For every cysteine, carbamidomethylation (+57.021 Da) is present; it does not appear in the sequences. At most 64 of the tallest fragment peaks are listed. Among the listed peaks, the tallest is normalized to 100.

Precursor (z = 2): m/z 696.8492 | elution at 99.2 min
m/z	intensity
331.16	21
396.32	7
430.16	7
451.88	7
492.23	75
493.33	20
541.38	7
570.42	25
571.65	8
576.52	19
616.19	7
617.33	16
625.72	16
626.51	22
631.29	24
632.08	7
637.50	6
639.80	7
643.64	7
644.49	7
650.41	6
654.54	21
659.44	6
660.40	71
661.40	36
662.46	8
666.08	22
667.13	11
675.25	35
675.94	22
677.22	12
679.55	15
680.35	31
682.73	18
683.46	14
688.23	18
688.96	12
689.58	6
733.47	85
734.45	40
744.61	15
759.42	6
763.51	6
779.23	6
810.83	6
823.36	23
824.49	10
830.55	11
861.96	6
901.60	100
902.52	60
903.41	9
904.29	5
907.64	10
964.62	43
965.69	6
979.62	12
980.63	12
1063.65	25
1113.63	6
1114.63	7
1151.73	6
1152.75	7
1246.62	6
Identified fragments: 396.32 b4-H2O+, 492.23 y4+, 493.33 y4+ isotope, 570.42 b5+, 576.52 y10++, 660.40 y6+, 661.40 y6+ isotope, 688.23 precursor-H2O++, 733.47 b6+, 734.45 b6+ isotope, 823.36 y7+, 824.49 y7+ isotope, 830.55 b7+, 901.60 b8+, 902.52 b8+ isotope, 979.62 y8+, 980.63 b9-H2O+, 1113.63 b10+, 1151.73 y10+
Best candidate: (+43.01)-VVTARYPAPDFN 90%
PTMs: carbamylation on the N-terminus
Elemental formula: C63H93N17O19
Calculated monoisotopic mass: 1391.6834 Da
Precursor error: +0.3 ppm
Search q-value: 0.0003
Protein: Malonate-semialdehyde dehydrogenase (iolA, P42412)
Protein positions: 476-487
Organism: Bacillus subtilis
Measured neutral mass: 1391.684 Da
Order not shown by the fragments: V1-V2, T3-A4, P9-D10, F11-N12

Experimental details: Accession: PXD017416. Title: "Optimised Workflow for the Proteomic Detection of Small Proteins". The biological material was derived from Bacillus subtilis subsp. subtilis str. 168. It compares small protein enrichment on small-pore solid phase material, alternative proteases to trypsin (Lys-C, Arg-C, chymotrypsin) and a proteogenomic search database, and applies the protocol to cells grown under 14 conditions. Experimental condition: strain: 168 trp+; material: cells; extract: Lys-C digest; method: LTQ Orbitrap Elite, CID. Peptides were produced with trypsin as the protease. Fragment ions were generated by CID. Expect fragment mass errors of up to 0.5 m/z.